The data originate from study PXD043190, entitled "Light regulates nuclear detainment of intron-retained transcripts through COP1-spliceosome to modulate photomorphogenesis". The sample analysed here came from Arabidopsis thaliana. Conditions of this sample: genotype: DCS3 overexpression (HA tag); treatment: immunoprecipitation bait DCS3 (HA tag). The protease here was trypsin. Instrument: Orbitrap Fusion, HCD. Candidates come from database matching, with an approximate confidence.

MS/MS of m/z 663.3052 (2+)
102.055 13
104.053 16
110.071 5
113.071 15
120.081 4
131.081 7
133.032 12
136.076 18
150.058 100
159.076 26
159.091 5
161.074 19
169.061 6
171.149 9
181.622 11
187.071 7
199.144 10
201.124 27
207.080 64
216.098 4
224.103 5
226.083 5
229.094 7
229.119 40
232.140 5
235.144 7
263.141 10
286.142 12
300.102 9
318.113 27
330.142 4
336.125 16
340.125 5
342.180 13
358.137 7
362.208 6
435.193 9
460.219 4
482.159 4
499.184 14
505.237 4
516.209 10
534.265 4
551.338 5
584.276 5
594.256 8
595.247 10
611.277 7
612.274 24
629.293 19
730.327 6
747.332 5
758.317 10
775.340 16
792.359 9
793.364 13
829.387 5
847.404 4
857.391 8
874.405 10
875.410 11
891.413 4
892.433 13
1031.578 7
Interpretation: SAENNLYVVEGM (0.99)
Elemental formula: C56H88N14O21S; Monoisotopic mass: 1324.5969 Da; Mass error: -0.8 ppm; Cleavages seen: 8 of 11; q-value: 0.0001; Neutral mass: 1324.596 Da; Peptide ends: one end was not made by the enzyme
Peaks accounted for:
102.055 13 immonium E
104.053 16 immonium M
110.071 5 unassigned
113.071 15 unassigned
120.081 4 unassigned
131.081 7 a2
133.032 12 unassigned
136.076 18 immonium Y
150.058 100 y1
159.076 26 b2
159.091 5 unassigned
161.074 19 unassigned
169.061 6 int(EG-H2O)
171.149 9 int(VV-CO)
181.622 11 unassigned
187.071 7 int(EG)
199.144 10 int(VV)
201.124 27 int(VE-CO)
207.080 64 y2
216.098 4 unassigned
224.103 5 unassigned
226.083 5 unassigned
229.094 7 int(NN)
229.119 40 int(VE)
232.140 5 unassigned
235.144 7 int(YV-CO)
263.141 10 int(YV)
286.142 12 int(VEG)
300.102 9 unassigned
318.113 27 y3-H2O
330.142 4 unassigned
336.125 16 y3
340.125 5 int(ENN-H2O)
342.180 13 int(NNL)
358.137 7 int(ENN)
362.208 6 int(YVV)
435.193 9 y4
460.219 4 unassigned
482.159 4 unassigned
499.184 14 b5-NH3
505.237 4 unassigned
516.209 10 b5
534.265 4 y5
551.338 5 unassigned
584.276 5 unassigned
594.256 8 unassigned
595.247 10 unassigned
611.277 7 b6-H2O
612.274 24 b6-NH3
629.293 19 b6
730.327 6 unassigned
747.332 5 unassigned
758.317 10 unassigned
775.340 16 b7-NH3
792.359 9 b7
793.364 13 unassigned
829.387 5 unassigned
847.404 4 unassigned
857.391 8 unassigned
874.405 10 b8-NH3
875.410 11 unassigned
891.413 4 b8
892.433 13 unassigned
1031.578 7 unassigned